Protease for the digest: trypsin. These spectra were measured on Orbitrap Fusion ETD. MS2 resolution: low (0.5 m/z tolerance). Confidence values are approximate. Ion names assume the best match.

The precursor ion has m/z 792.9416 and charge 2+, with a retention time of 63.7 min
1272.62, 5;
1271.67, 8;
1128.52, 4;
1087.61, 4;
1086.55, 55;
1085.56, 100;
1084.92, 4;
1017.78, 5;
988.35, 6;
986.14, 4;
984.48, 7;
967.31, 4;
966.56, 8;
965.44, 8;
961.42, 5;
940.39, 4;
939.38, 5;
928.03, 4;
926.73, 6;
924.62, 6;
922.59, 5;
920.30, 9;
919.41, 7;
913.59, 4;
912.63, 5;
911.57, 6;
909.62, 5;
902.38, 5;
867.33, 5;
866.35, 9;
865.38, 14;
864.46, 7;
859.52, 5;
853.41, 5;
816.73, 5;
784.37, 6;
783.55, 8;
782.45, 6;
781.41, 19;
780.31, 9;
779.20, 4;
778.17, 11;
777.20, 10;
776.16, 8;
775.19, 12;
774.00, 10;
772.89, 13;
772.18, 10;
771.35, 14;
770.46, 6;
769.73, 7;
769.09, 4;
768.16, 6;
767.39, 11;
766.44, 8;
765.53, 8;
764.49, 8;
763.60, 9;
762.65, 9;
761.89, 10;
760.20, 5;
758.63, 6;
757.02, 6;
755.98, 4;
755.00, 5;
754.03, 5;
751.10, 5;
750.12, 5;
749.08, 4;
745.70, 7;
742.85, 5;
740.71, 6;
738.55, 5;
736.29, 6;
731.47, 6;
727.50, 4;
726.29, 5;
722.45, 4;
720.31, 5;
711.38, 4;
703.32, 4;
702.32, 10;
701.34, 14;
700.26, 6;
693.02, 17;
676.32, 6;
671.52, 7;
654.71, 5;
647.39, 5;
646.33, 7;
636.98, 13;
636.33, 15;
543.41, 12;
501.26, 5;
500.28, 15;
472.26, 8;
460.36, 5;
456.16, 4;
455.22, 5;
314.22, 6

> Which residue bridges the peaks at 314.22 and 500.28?
A gap of 186.06 fits tryptophan (W), residue mass 186.08.

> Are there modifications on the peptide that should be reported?
No.

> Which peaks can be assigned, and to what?
* 314.22 = b(3)
* 460.36 = y(4)
* 472.26 = a(4)
* 500.28 = b(4)
* 501.26 = b(4) M+1
* 543.41 = y(10)++
* 636.33 = y(11)++
* 646.33 = y(6)
* 693.02 = y(12)++
* 726.29 = b(6)
* 859.52 = y(8)
* 939.38 = b(8)
* 1085.56 = y(10)
* 1086.55 = y(10) M+1
* 1271.67 = y(11)
* 1272.62 = y(11) M+1

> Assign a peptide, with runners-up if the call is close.
TVLWPENVSVSVVR
Conf.: confident, 99%
Alternative assignments: -

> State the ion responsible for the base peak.
Peak m/z 1085.56 -> y(10): the last 10 residues (PENVSVSVVR), charge 1+.

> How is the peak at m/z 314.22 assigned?
The identity of the m/z 314.22 peak is b(3): the first 3 residues (TVL), charge 1+.